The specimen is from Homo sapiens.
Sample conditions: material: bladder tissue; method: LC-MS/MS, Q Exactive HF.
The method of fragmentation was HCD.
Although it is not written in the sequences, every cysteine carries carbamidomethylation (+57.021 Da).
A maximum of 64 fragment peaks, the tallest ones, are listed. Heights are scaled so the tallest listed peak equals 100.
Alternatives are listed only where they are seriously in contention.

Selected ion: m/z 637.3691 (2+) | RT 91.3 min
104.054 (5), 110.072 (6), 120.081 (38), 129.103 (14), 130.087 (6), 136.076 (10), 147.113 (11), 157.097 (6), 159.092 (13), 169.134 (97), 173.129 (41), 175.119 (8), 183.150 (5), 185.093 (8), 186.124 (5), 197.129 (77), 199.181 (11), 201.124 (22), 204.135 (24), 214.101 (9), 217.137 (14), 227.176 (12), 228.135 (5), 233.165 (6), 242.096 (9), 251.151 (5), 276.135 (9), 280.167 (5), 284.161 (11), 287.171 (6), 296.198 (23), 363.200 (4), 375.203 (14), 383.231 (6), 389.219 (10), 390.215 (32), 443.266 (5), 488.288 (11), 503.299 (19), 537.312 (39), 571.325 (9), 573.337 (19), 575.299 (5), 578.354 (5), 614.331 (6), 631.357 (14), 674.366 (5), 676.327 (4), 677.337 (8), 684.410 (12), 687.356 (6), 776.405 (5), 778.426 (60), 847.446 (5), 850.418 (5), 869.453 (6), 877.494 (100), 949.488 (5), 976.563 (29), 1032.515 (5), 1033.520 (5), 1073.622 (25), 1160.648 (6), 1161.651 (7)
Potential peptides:
- ISPVVFQLWGK [near certain, 99%]
Mods: none
Chemical formula: C63H96N14O14
Calculated monoisotopic mass: 1272.7230 Da
Mass error: +0.5 ppm
Share of listed intensity explained: 80%
Source protein: Metastasis-associated in colon cancer protein 1 (MACC1, Q6ZN28)
Measured neutral mass: 1272.724 Da
Order not shown by the fragments: none
Ions assigned: 147.113 [y1 +K], 204.135 [y2 +G], 390.215 [y3 +W], 503.299 [y4 +L], 631.357 [y5 +Q], 778.426 [y6 +F], 877.494 [y7 +V], 976.563 [y8 +V], 1073.622 [y9 +P], 537.312 [y9²⁺], 1160.648 [y10 +S], 201.124 [b2 +IS], 129.103 [y1-H2O], 130.087 [y1-NH3], 186.124 [y2-H2O], 614.331 [y5-NH3], 280.167 [b3-H2O], 173.129 [a2], 157.097 [internal-SP-CO], 169.134 [internal-PV-CO], 185.093 [internal-SP], 197.129 [internal-PV], 276.135 [internal-FQ], 284.161 [internal-SPV], 296.198 [internal-PVV], 375.203 [internal-VFQ], 383.231 [internal-SPVV], 389.219 [internal-FQL], 443.266 [internal-PVVF], 488.288 [internal-VFQL], 571.325 [internal-PVVFQ], 575.299 [internal-FQLW], 684.410 [internal-PVVFQL], 120.081 [immonium F], 159.092 [immonium W], 1161.651 [y10 iso1]